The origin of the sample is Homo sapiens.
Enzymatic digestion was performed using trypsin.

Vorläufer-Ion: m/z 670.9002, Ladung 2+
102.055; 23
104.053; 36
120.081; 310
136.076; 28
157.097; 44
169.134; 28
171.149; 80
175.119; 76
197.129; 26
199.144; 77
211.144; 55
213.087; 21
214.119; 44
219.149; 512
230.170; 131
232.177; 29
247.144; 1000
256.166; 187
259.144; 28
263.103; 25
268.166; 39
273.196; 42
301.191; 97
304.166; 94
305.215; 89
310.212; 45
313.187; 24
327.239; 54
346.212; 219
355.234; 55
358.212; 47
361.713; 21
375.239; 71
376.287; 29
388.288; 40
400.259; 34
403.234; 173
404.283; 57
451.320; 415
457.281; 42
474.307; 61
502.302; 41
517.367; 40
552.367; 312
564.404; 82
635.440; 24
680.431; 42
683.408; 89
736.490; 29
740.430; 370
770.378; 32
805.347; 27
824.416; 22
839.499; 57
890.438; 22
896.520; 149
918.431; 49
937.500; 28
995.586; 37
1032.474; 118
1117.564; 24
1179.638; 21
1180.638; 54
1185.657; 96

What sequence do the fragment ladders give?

The precursor, m/z 670.9002 with charge state 2+, has neutral mass 1339.786 Da.

y ladder as read from the C-terminus, with water plus a proton (19.018) as the base:
y1 451.320: +432.302 = K(+304.21)
y2 552.367: +101.047 = T
y3 683.408: +131.041 = M
y4 740.430: +57.022 = G
y5 839.499: +99.069 = V
y6 896.520: +57.021 = G
y7 995.586: +99.066 = V
From: last y ion; to: whole peptide (MH+); difference: 345.21 = an unread stretch

b series, reading in from the N-terminus, initial value a proton (1.007):
b2 247.144: +246.137 = tentatively F + V, order unknown
b3 346.212: +99.068 = V
b? 502.302: +156.090 = tentatively R, or G + V, order unknown

These steps get as far as <gap 246.137>VVGVGMTK[+304.2071], leaving the gaps open.

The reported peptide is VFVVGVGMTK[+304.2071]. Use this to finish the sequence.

246.137 = VF (calculated 246.137)
Whole peptide: calculated 1339.786 Da, measured 1339.786.

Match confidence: confident, 99%
Annotation: 104.053 [M immonium], 120.081 [F immonium], 157.097 [internal VG], 171.149 [internal VV-CO], 199.144 [internal VV], 214.119 [internal GVG], 219.149 [a2], 247.144 [b2], 256.166 [internal VVG], 305.215 [tag ion], 313.187 [internal VGVG], 346.212 [b3], 355.234 [internal VVGV], 403.234 [internal FVVG], 451.320 [y1], 474.307 [a5], 502.302 [b5], 552.367 [y2], 683.408 [y3], 740.430 [y4], 839.499 [y5], 896.520 [y6], 995.586 [y7]